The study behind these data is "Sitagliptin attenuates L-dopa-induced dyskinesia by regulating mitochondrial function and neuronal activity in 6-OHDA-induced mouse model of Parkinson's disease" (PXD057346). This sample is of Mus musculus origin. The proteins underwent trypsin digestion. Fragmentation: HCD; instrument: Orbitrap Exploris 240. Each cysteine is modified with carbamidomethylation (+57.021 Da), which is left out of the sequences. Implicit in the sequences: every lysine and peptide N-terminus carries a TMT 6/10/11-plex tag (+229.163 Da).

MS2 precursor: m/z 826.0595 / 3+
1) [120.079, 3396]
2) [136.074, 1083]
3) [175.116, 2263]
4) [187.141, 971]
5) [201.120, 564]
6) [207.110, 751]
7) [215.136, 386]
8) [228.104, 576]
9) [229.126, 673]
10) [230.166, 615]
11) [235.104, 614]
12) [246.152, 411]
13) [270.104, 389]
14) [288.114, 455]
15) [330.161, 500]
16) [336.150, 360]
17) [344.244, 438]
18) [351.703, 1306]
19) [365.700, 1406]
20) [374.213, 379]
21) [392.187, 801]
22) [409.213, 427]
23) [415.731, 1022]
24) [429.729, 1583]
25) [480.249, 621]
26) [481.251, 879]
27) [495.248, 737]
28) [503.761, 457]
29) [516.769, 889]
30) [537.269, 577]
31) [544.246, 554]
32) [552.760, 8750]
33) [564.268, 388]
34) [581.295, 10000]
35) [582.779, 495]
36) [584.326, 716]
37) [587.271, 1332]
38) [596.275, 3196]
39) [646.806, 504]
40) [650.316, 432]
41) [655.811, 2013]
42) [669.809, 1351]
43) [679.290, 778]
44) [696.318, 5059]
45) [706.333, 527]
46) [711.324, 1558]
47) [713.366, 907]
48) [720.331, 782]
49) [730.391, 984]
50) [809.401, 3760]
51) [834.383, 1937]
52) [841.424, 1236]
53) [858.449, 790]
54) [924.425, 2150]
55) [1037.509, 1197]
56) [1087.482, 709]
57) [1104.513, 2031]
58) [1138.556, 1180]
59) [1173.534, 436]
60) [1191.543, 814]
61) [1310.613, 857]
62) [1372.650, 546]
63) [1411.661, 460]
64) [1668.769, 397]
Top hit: RSQEQMDSFTLDIN[Deamidated]TAYAR
Estimated confidence: 0.99
Other contenders: n/a
Modifications: deamidation on N14
Elemental formula: C102[13C]4H167N28[15N]O37S
Mass error: -13.6 ppm
Intensity explained: 85%
Backbone bonds with an ion: 15 of 18
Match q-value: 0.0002
Source protein: MICOS complex subunit Mic60 (Immt, Q8CAQ8)
Location: 526-544
Precursor neutral mass: 2475.157 Da
Order not fixed by the main ion series: R1-E4
Fragment matches: 581.295 y5, 552.760 b7++, 696.318 y6, 809.401 y7, 120.079 imm. F, 596.275 b8++, 175.116 y1, 924.425 y8, 1104.513 b7, 834.383 b12++, 429.729 b5++, 711.324 b10-H2O++, 365.700 b4++, 669.809 b9++, 587.271 b8-H2O++, 841.424 b5-NH3, 1037.509 y9, 1138.556 y10, 136.074 imm. Y, 730.391 b4, 187.141 TL-CO internal, 713.366 b4-NH3, 1191.543 b8, 392.187 y3-NH3, 858.449 b5, 720.331 b10++, 679.290 y6-NH3, 207.110 SF-CO internal, 495.248 b6++, 584.326 b3-NH3, 1087.482 b7-NH3, 229.126 y2-NH3, 480.249 y4, 230.166 tag ion, 235.104 SF internal, 544.246 b7-NH3++, 1372.650 y12, 330.161 TLD internal, 288.114 N[Deamidated]TA internal, 1173.534 b8-H2O, 409.213 y3, 246.152 y2, 270.104 N[Deamidated]TA-H2O internal, 564.268 y5-NH3, 215.136 TL internal, 336.150 SFT internal